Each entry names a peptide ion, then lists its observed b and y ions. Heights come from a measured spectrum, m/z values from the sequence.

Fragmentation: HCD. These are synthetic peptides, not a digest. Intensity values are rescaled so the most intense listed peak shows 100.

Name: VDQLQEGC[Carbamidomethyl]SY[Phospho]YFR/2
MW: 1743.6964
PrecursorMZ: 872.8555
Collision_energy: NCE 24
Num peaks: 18
175.119 14 y_1
215.103 5 b_2
322.187 6 y_2
343.161 74 b_3
456.245 33 b_4
485.251 26 y_3
584.304 36 b_5
701.779 16 y_10++
713.346 22 b_6
728.280 7 y_4
765.808 31 y_11++
815.312 20 y_5
823.321 7 y_12++
975.343 20 y_6
1032.365 100 y_7
1161.407 80 y_8
1289.466 20 y_9
1402.550 24 y_10

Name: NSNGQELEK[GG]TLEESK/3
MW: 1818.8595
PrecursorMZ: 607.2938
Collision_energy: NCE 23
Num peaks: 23
147.113 9 y_1
202.082 37 b_2
234.145 14 y_2
316.125 5 b_3
353.685 4 y_6++
363.187 8 y_3
474.753 12 y_7++
492.230 31 y_4
539.275 13 y_8++
557.760 3 b_9++
595.817 11 y_9++
605.314 19 y_5
630.248 5 b_6
660.338 10 y_10++
706.362 33 y_6
724.367 5 y_11++
752.878 58 y_12++
809.900 100 y_13++
853.416 43 y_14++
872.374 5 b_8
948.500 8 y_7
1077.542 6 y_8
1190.626 4 y_9

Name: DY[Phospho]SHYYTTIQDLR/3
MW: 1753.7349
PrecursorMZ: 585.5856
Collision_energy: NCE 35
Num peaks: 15
175.119 23 y_1
288.203 100 y_2
359.064 3 b_2
373.613 4 b_5++
403.230 14 y_3
531.289 64 y_4
583.155 28 b_4
644.373 28 y_5
745.420 20 y_6
746.218 27 b_5
846.468 11 y_7
909.281 15 b_6
1009.531 2 y_8
1111.377 2 b_8
1172.595 2 y_9

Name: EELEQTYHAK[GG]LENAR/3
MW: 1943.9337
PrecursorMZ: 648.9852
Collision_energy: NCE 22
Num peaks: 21
175.119 1 y_1
259.092 34 b_2
360.199 4 y_3
372.177 8 b_3
422.735 3 y_6++
458.254 7 y_7++
489.242 8 y_4
501.219 6 b_4
526.783 13 y_8++
602.326 11 y_5
608.315 36 y_9++
629.278 2 b_5
658.839 91 y_10++
672.315 1 b_10++
722.868 99 y_11++
730.325 2 b_6
787.390 100 y_12++
843.932 99 y_13++
908.453 4 y_14++
915.501 4 y_7
1052.560 2 y_8

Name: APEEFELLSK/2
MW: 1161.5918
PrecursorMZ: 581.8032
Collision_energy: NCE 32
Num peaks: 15
147.113 8 y_1
169.097 18 b_2
234.145 23 y_2
298.140 6 b_3
347.229 11 y_3
427.182 4 b_4
460.313 10 y_4
546.285 100 y_9++
589.356 8 y_5
703.293 3 b_6
736.424 18 y_6
816.377 2 b_7
865.467 29 y_7
994.509 35 y_8
1091.562 5 y_9

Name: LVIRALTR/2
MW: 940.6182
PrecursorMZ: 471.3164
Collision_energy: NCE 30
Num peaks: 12
175.119 100 y_1
213.160 52 b_2
276.167 9 y_2
308.698 5 y_5++
365.240 15 y_6++
389.251 7 y_3
414.774 12 y_7++
460.288 38 y_4
482.345 16 b_4
553.382 6 b_5
666.466 25 b_6
767.514 53 b_7

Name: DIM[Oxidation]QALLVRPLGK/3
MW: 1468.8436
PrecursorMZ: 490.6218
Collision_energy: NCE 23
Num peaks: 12
229.118 13 b_2
376.154 6 b_3
391.766 3 y_7++
448.308 4 y_8++
483.827 10 y_9++
547.856 28 y_10++
570.372 1 y_5
575.249 1 b_5
621.374 100 y_11++
669.441 2 y_6
782.525 2 y_7
895.609 1 y_8